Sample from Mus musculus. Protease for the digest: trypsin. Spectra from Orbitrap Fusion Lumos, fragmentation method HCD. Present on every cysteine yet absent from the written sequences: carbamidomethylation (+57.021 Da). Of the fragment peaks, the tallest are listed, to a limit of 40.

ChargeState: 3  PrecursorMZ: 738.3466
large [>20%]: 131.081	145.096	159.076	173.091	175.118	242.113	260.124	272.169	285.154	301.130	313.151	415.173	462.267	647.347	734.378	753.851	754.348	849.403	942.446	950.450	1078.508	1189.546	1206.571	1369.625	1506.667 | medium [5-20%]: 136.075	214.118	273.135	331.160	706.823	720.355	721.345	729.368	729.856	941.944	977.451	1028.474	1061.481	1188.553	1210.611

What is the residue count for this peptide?
Length: 20 residues.

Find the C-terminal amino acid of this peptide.
R = arginine.

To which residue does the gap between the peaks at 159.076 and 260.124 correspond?
A residue mass of 101.048, that of threonine (T), matches the observed gap of 101.048.

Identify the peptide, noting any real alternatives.
SATAVNYHYQQTDSGQSSIR, probability 0.99

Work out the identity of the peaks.
131.081 (a2), 136.075 (imm. Y), 145.096 (int. AT-CO), 159.076 (b2), 173.091 (int. AT), 175.118 (y1), 214.118 (int. VN), 242.113 (b3-H2O), 260.124 (b3), 273.135 (int. YH-CO), 285.154 (int. AVN), 301.130 (int. YH), 313.151 (b4-H2O), 331.160 (b4), 415.173 (int. NYH), 462.267 (y4), 647.347 (y6), 734.378 (y7), 753.851 (y13++), 754.348 (y13++ M+1), 849.403 (y8), 941.944 (y16++), 942.446 (y16++ M+1), 950.450 (y9), 977.451 (y17++), 1061.481 (y10-NH3), 1078.508 (y10), 1188.553 (y11-H2O), 1189.546 (y11-NH3), 1206.571 (y11), 1369.625 (y12), 1506.667 (y13)

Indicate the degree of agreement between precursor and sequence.
We calculate m/z 738.3454, so the error is +1.6 ppm.

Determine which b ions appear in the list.
b2, b3 and b4.